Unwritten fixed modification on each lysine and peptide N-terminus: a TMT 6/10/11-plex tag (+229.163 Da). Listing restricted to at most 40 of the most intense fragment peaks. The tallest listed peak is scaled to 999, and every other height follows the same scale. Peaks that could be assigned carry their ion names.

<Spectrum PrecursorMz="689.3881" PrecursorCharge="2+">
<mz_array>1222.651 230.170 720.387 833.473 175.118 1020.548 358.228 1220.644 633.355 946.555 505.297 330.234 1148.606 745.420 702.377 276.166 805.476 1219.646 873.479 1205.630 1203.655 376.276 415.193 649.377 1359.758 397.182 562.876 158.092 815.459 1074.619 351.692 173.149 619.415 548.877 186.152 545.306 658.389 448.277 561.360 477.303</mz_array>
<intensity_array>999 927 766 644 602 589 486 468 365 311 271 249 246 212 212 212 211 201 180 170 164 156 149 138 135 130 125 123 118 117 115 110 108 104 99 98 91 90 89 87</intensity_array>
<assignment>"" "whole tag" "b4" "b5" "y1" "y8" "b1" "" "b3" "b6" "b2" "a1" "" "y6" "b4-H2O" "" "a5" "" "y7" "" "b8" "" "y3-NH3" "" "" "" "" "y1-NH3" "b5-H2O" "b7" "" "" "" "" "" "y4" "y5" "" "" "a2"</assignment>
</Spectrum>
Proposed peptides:
1. QFQSILQER: confident, 99%
Mass error: +0.1 ppm; Bond coverage: 8 of 8; Measured neutral mass: 1376.762 Da; Residues the ladder does not order: none

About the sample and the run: Derived from Canis lupus familiaris. Sample conditions: strain: MDCK-II. The peptides result from digestion with trypsin. Data acquired on Orbitrap Fusion Lumos.